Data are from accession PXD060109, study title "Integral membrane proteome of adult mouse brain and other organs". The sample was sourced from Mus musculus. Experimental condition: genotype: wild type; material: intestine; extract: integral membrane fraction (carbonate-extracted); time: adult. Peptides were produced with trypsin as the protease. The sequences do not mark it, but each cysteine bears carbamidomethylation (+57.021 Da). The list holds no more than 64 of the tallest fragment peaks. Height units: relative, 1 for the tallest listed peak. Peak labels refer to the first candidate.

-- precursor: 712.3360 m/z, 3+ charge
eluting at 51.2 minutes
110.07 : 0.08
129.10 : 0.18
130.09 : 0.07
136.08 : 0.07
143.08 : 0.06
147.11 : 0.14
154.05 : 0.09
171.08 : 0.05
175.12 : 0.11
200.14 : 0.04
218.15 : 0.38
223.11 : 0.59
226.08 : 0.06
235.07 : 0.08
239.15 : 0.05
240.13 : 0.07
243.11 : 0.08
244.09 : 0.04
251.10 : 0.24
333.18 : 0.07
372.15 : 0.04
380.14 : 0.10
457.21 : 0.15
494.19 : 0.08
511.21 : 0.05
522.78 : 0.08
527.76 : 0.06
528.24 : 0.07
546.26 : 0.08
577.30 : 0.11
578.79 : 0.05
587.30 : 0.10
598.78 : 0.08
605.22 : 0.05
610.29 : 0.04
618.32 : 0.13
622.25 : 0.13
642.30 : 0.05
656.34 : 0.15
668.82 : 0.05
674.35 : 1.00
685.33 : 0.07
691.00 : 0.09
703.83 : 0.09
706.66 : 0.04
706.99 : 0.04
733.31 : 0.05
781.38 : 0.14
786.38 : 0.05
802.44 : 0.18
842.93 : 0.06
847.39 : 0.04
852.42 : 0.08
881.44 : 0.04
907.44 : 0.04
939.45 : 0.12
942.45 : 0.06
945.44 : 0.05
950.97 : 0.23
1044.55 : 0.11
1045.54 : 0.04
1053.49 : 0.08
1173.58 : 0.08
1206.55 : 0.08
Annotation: 175.12: y1 +R; 618.32: y6; 781.38: y7 +Y; 852.42: y8 +A; 939.45: y9 +S; 1053.49: y10 +N; 786.38: y14^2; 842.93: y15^2 +L; 907.44: y16^2 +E; 950.97: y17^2 +S; 235.07: b2 +SM(ox); 945.44: b8; 598.78: b10^2 +HN; 642.30: b11^2 +S; 942.45: y17-NH3^2; 171.08: b2-CH4SO; 656.34: b6-CH4SO; 691.00: precursor-CH4SO^3; 706.66: precursor-NH3^3; 110.07: H immonium; 136.08: Y immonium
Potential peptides: {"SM(ox)SELRPQHNSAYGLGTDR": 0.99}
Error: +0.0 ppm
Share of listed intensity explained: 26%
Source protein: RIKEN cDNA 2010106E10 gene (2010106E10Rik, A2ANY3)
Residues: 128-146
Taxon: Mus musculus
Measured neutral mass: 2133.986 Da
Stretches of unproven order: S1-M2, R6-Q8, G14-D18
Probable co-eluting peptide: SYENQKPPFDAK (2+, m/z 712.35): 147.11: y1; 218.15: y2; 251.10: b2; 333.18: y3; 380.14: b3; 494.19: b4; 577.30: y5; 622.25: b5; 674.35: y6; 802.44: y7; 847.39: b7; 1044.55: y9; 1173.58: y10